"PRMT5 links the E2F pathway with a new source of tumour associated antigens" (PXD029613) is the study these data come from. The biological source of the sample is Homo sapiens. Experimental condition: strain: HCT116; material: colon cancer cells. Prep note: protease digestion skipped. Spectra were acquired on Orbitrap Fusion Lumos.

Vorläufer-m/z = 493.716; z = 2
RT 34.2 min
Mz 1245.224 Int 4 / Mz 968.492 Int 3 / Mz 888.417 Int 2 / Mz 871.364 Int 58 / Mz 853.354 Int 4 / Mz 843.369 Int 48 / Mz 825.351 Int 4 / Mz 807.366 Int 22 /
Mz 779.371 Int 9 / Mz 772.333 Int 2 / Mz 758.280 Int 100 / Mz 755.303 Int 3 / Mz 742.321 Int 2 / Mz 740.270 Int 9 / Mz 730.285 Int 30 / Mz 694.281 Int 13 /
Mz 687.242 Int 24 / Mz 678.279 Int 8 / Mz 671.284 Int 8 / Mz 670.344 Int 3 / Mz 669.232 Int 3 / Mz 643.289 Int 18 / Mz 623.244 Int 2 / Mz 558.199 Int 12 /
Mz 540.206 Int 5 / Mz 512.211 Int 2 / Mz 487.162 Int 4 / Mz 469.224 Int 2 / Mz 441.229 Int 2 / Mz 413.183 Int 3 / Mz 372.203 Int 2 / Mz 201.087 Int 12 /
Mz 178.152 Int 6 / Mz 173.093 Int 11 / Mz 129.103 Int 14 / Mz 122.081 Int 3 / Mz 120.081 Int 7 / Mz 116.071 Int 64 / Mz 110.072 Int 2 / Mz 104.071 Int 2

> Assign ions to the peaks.
116.071,y1
201.087,b2
540.206,b5
687.242,b6
758.280,b7
871.364,b8
623.244,b6-CH4SO
669.232,b6-H2O
694.281,b7-CH4SO
740.270,b7-H2O
807.366,b8-CH4SO
853.354,b8-H2O
173.093,a2
512.211,a5
730.285,a7
843.369,a8
469.224,int HM(ox)AI
487.162,int SDHM(ox)
110.072,imm. H

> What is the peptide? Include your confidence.
AESDHM(ox)AIP (confidence 98%)

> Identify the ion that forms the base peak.
Peak m/z 758.280 -> b7: the first 7 residues (AESDHMA), charge 1+.

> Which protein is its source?
Germinal-center associated nuclear protein (MCM3AP, O60318), residues 370 to 378.

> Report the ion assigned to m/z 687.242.
Peak m/z 687.242 -> b6: the first 6 residues (AESDHM), charge 1+.